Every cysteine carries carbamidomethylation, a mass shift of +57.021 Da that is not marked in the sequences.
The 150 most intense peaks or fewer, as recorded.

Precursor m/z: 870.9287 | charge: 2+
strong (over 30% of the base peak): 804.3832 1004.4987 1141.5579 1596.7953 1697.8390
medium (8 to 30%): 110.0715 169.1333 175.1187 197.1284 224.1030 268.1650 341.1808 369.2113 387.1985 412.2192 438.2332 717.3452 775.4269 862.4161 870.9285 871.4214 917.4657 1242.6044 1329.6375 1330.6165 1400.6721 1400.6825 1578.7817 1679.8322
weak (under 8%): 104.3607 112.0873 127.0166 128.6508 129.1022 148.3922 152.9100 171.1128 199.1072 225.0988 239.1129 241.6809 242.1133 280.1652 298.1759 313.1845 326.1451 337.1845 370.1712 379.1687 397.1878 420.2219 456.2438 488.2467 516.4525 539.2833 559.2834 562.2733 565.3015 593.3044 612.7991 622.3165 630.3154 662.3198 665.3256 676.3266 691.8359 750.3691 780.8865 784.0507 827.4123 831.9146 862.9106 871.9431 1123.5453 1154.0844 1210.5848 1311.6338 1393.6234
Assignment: (carb)-TPVASTHSISSAATPDR
Posterior probability: 0.90
Alternative assignments: none found
Formula: C71H117N23O28 | Theoretical neutral mass: 1739.8438 Da | Intensity explained: 71% | Backbone bonds with an ion: 15 of 16 | Source protein: MAP/microtubule affinity-regulating kinase 3 (MARK3, P27448) | Organism: Homo sapiens | Neutral mass: 1739.843 Da | Order not fixed by the main ion series: P15-D16
Peak labels: Imm-H (110.07); Imm-R-NH3 (112.09); int PV-CO (169.13); int VA (171.11); y1+ (175.12); int PV (197.13); int TP (199.11); b2-H2O+ (224.10); int HS (225.10); int TH (239.11); b2+ (242.11); int PVA (268.17); a3+ (313.18); int STH (326.15); b3+ (341.18); y3-NH3+ (370.17); y3+ (387.20); b4+ (412.22); int PVAST (456.24); y4+ (488.25); y5+ (559.28); y11-H2O++ (562.27); int PVASTH (593.30); y12-H2O++ (612.80); y6+ (630.32); y13++ (665.33); y14-H2O++ (691.84); y7+ (717.35); y15++ (750.37); y8+ (804.38); parent-NH3++ (862.42); parent-NH3++ M+1 (862.91); parent++ (870.93); y9+ (917.47); y10+ (1004.50); y11-H2O+ (1123.55); y11+ (1141.56); y12+ (1242.60); y13-H2O+ (1311.63); y13+ (1329.64); y14+ (1400.67); y16-H2O+ (1578.78); y16+ (1596.80)

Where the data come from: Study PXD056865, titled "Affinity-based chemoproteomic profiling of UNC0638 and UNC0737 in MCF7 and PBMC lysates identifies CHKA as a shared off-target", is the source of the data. Sample source (organism): Homo sapiens. Recorded for this sample: strain: MCF7; material: whole cell lysate; extract: affinity pull-down on immobilised UNC0965 (biotinylated UNC0638). The proteins underwent trypsin digestion. Instrument for these spectra: Q Exactive. Charge deconvolution was applied to those fragments whose charge was readable.